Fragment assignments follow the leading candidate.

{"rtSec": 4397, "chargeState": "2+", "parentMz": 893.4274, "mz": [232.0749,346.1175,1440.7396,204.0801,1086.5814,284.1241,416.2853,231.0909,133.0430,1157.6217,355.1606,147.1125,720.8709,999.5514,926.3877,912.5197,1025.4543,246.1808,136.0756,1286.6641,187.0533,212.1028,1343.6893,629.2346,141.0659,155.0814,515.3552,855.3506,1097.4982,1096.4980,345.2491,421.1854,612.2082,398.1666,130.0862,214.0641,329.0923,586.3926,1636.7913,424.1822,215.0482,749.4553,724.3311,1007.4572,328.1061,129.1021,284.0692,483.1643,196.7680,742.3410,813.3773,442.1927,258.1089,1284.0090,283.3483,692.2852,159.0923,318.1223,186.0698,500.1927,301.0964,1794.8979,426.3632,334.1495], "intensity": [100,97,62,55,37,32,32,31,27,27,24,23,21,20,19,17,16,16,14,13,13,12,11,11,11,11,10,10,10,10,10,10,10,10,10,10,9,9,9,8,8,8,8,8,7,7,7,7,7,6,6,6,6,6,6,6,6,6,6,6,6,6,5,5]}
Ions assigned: y1 +K at 147.1125, y2 +V at 246.1808, y3 +V at 345.2491, y4 +A at 416.2853, y5 +V at 515.3552, y6 +A at 586.3926, y7 +Y at 749.4553, y8 +Y at 912.5197, y9 +S at 999.5514, y10 +S at 1086.5814, y11 +A at 1157.6217, y12 +E at 1286.6641, y13 +G at 1343.6893, y14 +P at 1440.7396, y14(2+) at 720.8709, b2 +C[Carbamidomethyl]A at 232.0749, b3 +N at 346.1175, b5 +PG at 500.1927, b6 +E at 629.2346, y1-H2O at 129.1021, y1-NH3 at 130.0862, b2-H2O at 214.0641, b3-H2O at 328.1061, b3-NH3 at 329.0923, b5-NH3 at 483.1643, b6-NH3 at 612.2082, a1 at 133.0430, a2 at 204.0801, a3 at 318.1223, internal-PG at 155.0814, internal-NP at 212.1028, internal-GEA at 258.1089, internal-PGE at 284.1241, internal-PGEA at 355.1606, internal-NPGE at 398.1666, internal-PGEAS at 442.1927, immonium Y at 136.0756
Possible peptides:
  C[Carbamidomethyl]ANPGEASSYYAVAVVK, 99%
Formula: C78H120N20O26S; Precursor mass error: -0.0 ppm; Bond coverage: 15 of 16; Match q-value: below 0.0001; Source protein: Serotransferrin (C3TVB1); Position in protein: 420-436

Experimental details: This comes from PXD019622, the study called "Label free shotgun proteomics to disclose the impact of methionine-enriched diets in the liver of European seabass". Source species: Dicentrarchus labrax. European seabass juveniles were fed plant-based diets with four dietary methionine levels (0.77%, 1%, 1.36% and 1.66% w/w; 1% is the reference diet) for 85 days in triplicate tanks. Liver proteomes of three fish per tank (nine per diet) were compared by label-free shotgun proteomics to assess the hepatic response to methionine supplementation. Digestion of the proteins employed trypsin. The mass spectrometer used for acquisition was Q Exactive.